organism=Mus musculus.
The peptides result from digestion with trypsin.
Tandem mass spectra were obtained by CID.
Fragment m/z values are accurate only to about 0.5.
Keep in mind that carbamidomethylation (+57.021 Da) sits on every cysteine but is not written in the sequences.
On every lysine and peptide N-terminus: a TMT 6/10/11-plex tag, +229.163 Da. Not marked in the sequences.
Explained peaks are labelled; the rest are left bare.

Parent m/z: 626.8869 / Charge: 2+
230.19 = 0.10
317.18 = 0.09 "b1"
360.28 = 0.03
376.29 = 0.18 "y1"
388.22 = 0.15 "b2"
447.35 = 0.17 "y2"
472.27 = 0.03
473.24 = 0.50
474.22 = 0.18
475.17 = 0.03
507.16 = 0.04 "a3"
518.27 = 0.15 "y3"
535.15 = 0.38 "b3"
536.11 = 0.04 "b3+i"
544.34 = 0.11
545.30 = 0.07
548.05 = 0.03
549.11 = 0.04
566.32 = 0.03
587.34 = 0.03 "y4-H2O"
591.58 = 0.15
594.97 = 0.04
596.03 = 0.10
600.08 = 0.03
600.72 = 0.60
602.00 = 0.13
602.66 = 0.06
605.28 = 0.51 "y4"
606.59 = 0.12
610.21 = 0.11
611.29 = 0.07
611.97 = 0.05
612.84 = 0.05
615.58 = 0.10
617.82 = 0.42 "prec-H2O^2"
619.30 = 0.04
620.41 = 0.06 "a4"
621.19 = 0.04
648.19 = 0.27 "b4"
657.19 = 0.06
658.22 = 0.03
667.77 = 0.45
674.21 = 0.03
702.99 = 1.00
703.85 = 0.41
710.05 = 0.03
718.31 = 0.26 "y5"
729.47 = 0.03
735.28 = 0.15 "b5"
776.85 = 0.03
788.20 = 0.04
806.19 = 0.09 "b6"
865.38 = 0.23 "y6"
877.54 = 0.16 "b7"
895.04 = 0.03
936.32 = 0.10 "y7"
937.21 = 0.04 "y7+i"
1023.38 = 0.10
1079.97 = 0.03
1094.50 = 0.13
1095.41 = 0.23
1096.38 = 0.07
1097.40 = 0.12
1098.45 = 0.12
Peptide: SAFISAAK (99%)
Molecular formula: C52[13C]8H99N11[15N]2O15 | Theoretical neutral mass: 1251.7593 Da | Precursor mass error: -0.0 ppm | Matched intensity: 38% | Bonds covered: 7 of 7 | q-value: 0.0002 | Neutral mass: 1251.759 Da | Residues the ladder does not order: none